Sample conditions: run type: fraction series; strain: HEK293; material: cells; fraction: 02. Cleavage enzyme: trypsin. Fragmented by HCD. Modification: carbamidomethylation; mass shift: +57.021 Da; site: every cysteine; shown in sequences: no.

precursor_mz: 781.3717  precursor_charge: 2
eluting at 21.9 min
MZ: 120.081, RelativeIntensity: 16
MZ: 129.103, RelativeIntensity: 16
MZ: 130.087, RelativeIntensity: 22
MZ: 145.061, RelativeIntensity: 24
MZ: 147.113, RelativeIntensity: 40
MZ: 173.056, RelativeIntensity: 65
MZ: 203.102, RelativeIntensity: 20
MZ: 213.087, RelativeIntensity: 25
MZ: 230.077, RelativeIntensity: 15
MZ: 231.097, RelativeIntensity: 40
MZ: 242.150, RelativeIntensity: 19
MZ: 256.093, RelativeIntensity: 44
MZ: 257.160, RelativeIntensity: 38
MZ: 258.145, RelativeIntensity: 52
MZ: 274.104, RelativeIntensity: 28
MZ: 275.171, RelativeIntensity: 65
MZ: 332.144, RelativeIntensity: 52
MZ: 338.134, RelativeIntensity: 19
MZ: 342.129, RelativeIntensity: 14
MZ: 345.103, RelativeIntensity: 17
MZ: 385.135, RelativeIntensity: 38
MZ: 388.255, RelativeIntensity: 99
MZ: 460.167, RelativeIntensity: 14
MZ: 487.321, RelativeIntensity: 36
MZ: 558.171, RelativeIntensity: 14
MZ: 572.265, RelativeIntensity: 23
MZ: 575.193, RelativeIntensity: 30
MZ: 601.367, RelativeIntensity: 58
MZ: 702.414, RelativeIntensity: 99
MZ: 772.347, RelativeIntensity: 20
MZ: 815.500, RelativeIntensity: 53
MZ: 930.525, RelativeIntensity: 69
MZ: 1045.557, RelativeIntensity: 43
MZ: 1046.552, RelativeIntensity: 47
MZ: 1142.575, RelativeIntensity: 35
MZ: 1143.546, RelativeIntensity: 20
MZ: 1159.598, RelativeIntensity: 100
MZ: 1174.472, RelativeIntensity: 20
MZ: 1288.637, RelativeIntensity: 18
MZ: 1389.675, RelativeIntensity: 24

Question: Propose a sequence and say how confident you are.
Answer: [Carbamyl]-ETENDDLTNVIQK (very strong)

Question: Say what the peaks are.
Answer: y1 = 147.113, y2 = 275.171, y3 = 388.255, y4 = 487.321, y5 = 601.367, y6 = 702.414, y7 = 815.500, y8 = 930.525, y9 = 1045.557, y10 = 1159.598, y11 = 1288.637, y12 = 1389.675, b1 = 173.056, b2 = 274.104, y1-H2O = 129.103, y1-NH3 = 130.087, y2-H2O = 257.160, y2-NH3 = 258.145, y10-NH3 = 1142.575, b2-H2O = 256.093, b3-H2O = 385.135, a1 = 145.061, internal-TE-CO = 203.102, internal-TE-H2O = 213.087, internal-ND = 230.077, internal-TE = 231.097, internal-IQ = 242.150, internal-NDD = 345.103, internal-TEND = 460.167, y9 iso1 = 1046.552

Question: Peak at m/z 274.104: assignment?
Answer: m/z 274.104, ion b2, the first 2 residues (ET), charge 1+.

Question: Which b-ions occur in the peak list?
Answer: b1 and b2.

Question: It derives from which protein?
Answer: Importin-7 (IPO7, O95373), residues 552 to 564.

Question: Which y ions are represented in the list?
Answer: y1, y2, y3, y4, y5, y6, y7, y8, y9, y10, y11 and y12.